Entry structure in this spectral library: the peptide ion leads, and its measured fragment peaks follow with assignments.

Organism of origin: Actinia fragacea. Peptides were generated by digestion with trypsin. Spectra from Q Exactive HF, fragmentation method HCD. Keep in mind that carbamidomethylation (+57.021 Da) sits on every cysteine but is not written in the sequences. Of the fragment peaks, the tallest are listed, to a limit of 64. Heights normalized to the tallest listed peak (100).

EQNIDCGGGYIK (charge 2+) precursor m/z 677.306
101.071, 4 = immonium Q
102.055, 14 = a1
110.071, 4
129.065, 25
129.102, 6 = y1-H2O
130.086, 9 = y1-NH3
136.075, 8 = immonium Y
147.076, 13
147.112, 17 = y1
159.112, 6
175.118, 5
183.112, 4
187.107, 4
195.076, 4
200.138, 16 = internal NI-CO
210.451, 5
212.102, 10
218.149, 4
222.086, 4
223.070, 5
228.133, 5 = internal NI
240.097, 45 = b2-H2O
241.081, 7 = b2-NH3
258.107, 21 = b2
260.196, 9 = y2
309.118, 4
326.145, 5
337.113, 15
354.139, 52 = b3-H2O
355.121, 6 = b3-NH3
372.148, 10 = b3
390.233, 5
405.175, 4
422.201, 12
423.259, 4 = y3
439.228, 15
467.168, 3
467.222, 6 = b4-H2O
480.280, 6 = y4
495.163, 4
537.300, 7 = y5
565.220, 4
576.297, 5
582.193, 7
592.177, 4
594.321, 24 = y6
604.803, 11
610.190, 11
704.353, 4
723.272, 5
737.321, 4 = y7-NH3
754.351, 40 = y7
851.367, 5 = y8-H2O
869.378, 100 = y8
879.359, 4
900.450, 4
908.367, 3
909.374, 4
982.461, 21 = y9
992.442, 5
1079.477, 5 = y10-NH3
1096.503, 37 = y10
1111.550, 7
1235.522, 4
ID confidence: secure, 99%

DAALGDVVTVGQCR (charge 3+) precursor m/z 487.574
101.071, 15 = immonium Q
102.055, 42
110.071, 29
120.080, 68
128.107, 19
129.065, 12
129.102, 47
130.086, 17
136.075, 27
141.065, 18
143.117, 17
147.112, 30
152.056, 11
156.076, 27
157.133, 15
159.076, 63 = a2
159.091, 15
171.112, 15
173.091, 13
173.128, 65
175.118, 46 = y1
183.112, 44
183.148, 16
187.070, 71 = b2
187.143, 12
189.086, 15
197.128, 13
201.122, 63
209.922, 24
213.086, 20
213.097, 28
215.138, 13
217.081, 32
219.148, 15
229.117, 22
229.154, 11
241.081, 19
242.149, 13 = internal ALG
243.133, 12
244.129, 13
254.149, 13
258.107, 47 = b3
260.196, 17
272.123, 15 = internal GDV
276.100, 21
286.138, 20 = internal LGD
288.202, 23
339.200, 12
357.175, 15 = internal ALGD
371.191, 15 = b4
389.247, 16
456.315, 15
463.205, 12 = y3
520.226, 100 = y4
543.238, 15 = b6
603.292, 13
619.296, 56 = y5
660.363, 14
702.359, 12
716.423, 13
720.341, 82 = y6
759.428, 15
773.394, 21
819.409, 15 = y7
ID confidence: secure, 99%

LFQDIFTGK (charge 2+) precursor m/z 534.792
101.072, 12 = immonium Q
102.055, 4
104.053, 4
110.072, 11
116.071, 4
120.081, 100 = immonium F
129.103, 22 = y1-H2O
130.065, 5
130.087, 8 = y1-NH3
133.043, 8
136.076, 16
143.118, 4
147.113, 13 = y1
155.082, 4
157.134, 3
159.092, 6
165.102, 4
171.113, 7
172.112, 7
173.129, 6
175.119, 9
177.102, 3
179.048, 7
183.113, 3
183.149, 4
185.165, 4
187.144, 3
197.129, 3
199.108, 5
200.140, 4
201.124, 8 = internal DI-CO
204.135, 8 = y2
211.144, 3
215.139, 3
217.098, 5
218.150, 3
228.135, 3
229.119, 4 = internal DI
233.165, 36 = a2
235.108, 7
244.093, 5 = internal QD
246.126, 6
249.124, 4 = internal FT
261.160, 7 = b2
263.103, 4
274.120, 6
276.135, 4 = internal FQ
303.790, 4
305.182, 15 = y3
357.177, 6 = internal QDI
391.161, 4 = internal FQD
395.708, 4 = y7-H2O 2+
404.229, 5
452.250, 16 = y4
480.268, 4
504.244, 5 = b4
565.331, 6 = y5
680.361, 14 = y6
790.408, 4 = y7-H2O
791.395, 14 = y7-NH3
795.417, 6
808.419, 15 = y7
920.430, 4
955.489, 6 = y8
ID confidence: secure, 99%

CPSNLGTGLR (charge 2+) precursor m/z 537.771
101.071, 21
102.055, 17
104.053, 11
110.071, 43
120.080, 21
129.065, 10
129.102, 100
130.086, 14
133.042, 44 = a1
133.060, 18
136.075, 69
139.086, 9
147.112, 34
155.081, 8
156.076, 9
157.096, 14
158.092, 8 = y1-NH3
167.081, 13
171.148, 28
173.128, 9
175.118, 41 = y1
181.096, 10
183.112, 11
185.091, 10
187.107, 13
197.128, 14
199.107, 11
199.143, 9
200.138, 8
201.122, 15
213.068, 18
215.138, 17
227.101, 11
228.133, 8
230.095, 13 = a2
232.139, 9
240.096, 13
240.133, 9
241.063, 14
243.133, 19
244.091, 12
258.090, 13 = b2
278.111, 26
345.120, 15 = b3
345.223, 15 = y3
388.175, 10
407.154, 8
446.267, 13 = y4
449.241, 8 = y9-NH3 2+
457.754, 19 = y9 2+
482.281, 17
503.291, 66 = y5
520.249, 10
528.764, 37 = precursor-H2O 2+
581.346, 10
616.375, 33 = y6
730.416, 32 = y7
741.379, 12
775.342, 31
800.422, 10 = y8-NH3
817.448, 58 = y8
875.424, 24
914.500, 17 = y9
946.456, 17
ID confidence: secure, 99%

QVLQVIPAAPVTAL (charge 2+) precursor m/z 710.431
101.071, 9 = a1
132.102, 10 = y1
145.097, 25 = internal TA-CO
169.096, 11 = internal PA
169.133, 34 = internal PV-CO
173.091, 59 = internal TA
183.112, 5
197.128, 28 = internal PV
200.139, 16 = a2
203.138, 20 = y2
228.133, 24 = b2
240.133, 32 = internal PAA
242.149, 18 = internal LQ
254.149, 8
280.164, 100 = internal PVT-H2O
298.175, 38 = internal PVT
304.185, 19 = y3
323.206, 7 = b3-H2O
324.191, 10 = b3-NH3
325.186, 5
341.217, 61 = b3
351.201, 22
368.191, 8
369.212, 23 = internal APVT
389.743, 7
408.259, 6
425.261, 8
436.254, 21 = internal PAAPV
440.284, 18 = internal VLQV
451.264, 7 = b4-H2O
452.247, 18 = b4-NH3
454.300, 10 = internal LQVI
460.779, 14
467.259, 10
469.274, 25 = b4
482.295, 9 = y5-H2O
500.305, 43 = y5
509.306, 9
519.290, 19
523.321, 6
537.301, 11 = internal PAAPVT
540.348, 6 = a5
550.333, 11 = b5-H2O
551.315, 34 = b5-NH3
553.369, 13
568.342, 51 = b5
571.343, 8 = y6
580.342, 16
582.359, 6
590.327, 5
608.335, 9
636.405, 5
653.433, 6 = a6
663.415, 13 = b6-H2O
664.400, 13 = b6-NH3
681.425, 52 = b6
708.399, 11
739.431, 27 = y8
807.469, 26
821.480, 6
849.516, 12 = b8
902.542, 11 = b9-H2O
903.532, 8 = b9-NH3
920.551, 75 = b9
ID confidence: secure, 99%

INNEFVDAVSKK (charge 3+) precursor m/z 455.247
102.055, 20 = immonium E
104.053, 78
110.072, 11
120.081, 100 = immonium F
129.103, 85 = y1-H2O
130.069, 21
130.087, 21 = y1-NH3
136.076, 41
143.118, 10
147.113, 39 = y1
159.077, 11
173.092, 8
175.090, 52
175.119, 10
183.113, 16
184.072, 8
185.165, 7
186.088, 8
187.072, 10
197.129, 9
203.085, 28
203.121, 14
211.107, 17 = b2-NH3
212.067, 13
216.098, 10
216.135, 36
226.119, 9
228.135, 22 = b2
229.093, 25
237.124, 8
244.093, 20
258.145, 8 = internal AVS
261.156, 27
275.208, 15 = y2
286.140, 12 = internal VDA
333.156, 15
341.109, 10
342.177, 8 = b3
358.136, 20 = internal NNE
359.192, 11
362.240, 43 = y3
374.242, 9
391.161, 12 = internal NEF
404.192, 7
427.303, 10
460.181, 8
461.309, 26 = y4
471.220, 17 = b4
488.177, 7
505.204, 8 = internal NNEF
521.308, 9
532.346, 31 = y5
611.295, 8
617.310, 13 = y11-NH3 2+
618.280, 8
635.349, 11
645.355, 9
647.372, 69 = y6
696.343, 11
706.388, 37
746.443, 30 = y7
777.427, 28
893.508, 33 = y8
1022.550, 9 = y9
ID confidence: secure, 99%